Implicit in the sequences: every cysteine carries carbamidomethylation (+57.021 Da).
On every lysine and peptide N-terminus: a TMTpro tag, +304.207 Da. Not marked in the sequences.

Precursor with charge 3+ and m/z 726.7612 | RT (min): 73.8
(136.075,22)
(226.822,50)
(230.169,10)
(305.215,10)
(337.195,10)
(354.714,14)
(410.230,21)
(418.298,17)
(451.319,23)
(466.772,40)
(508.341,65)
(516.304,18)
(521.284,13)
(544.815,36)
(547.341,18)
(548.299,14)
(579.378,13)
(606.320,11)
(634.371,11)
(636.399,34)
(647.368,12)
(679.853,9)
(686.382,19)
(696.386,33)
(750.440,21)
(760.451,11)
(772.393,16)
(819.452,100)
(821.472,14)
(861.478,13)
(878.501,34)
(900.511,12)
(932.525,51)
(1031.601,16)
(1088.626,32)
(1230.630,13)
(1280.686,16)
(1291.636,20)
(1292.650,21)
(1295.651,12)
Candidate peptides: {"IESGQIVGLVGANGAGK": 0.99}
Modifications: only the fixed ones; Cleavages seen: 13 of 16; Protein match: ABC-type daunorubicin resistance ATP-binding protein (drrA, Q6MHF8); Position in protein: 48-64; Organism: Bdellovibrio bacteriovorus; Observed mass: 2177.262 Da
Explained peaks:
| m/z | ion |
|---|---|
| 819.452 | b5 |
| 508.341 | y2 |
| 878.501 | y7 |
| 636.399 | y4 |
| 1088.626 | b8 |
| 451.319 | y1 |
| 750.440 | y5 |
| 547.341 | b2 |
| 418.298 | b1 |
| 1031.601 | b7 |
| 821.472 | y6 |
| 579.378 | y3 |
| 861.478 | y7-NH3 |
| 634.371 | b3 |
| 305.215 | whole tag |

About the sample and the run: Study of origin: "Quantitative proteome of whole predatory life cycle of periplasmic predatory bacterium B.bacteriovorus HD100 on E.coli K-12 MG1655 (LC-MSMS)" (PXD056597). Taxonomy: Bdellovibrio bacteriovorus HD100. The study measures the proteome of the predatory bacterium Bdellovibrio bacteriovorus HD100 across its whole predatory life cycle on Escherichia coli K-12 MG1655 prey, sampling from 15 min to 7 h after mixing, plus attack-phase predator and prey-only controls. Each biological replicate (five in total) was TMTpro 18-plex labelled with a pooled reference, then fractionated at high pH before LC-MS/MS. Sample details: strain: HD100 and K-12 MG1655; material: cell pellet; genotype: wild type; medium: Ca/HEPES buffer. The proteins had been digested by trypsin. Mass spectrometer used: Orbitrap Fusion Lumos.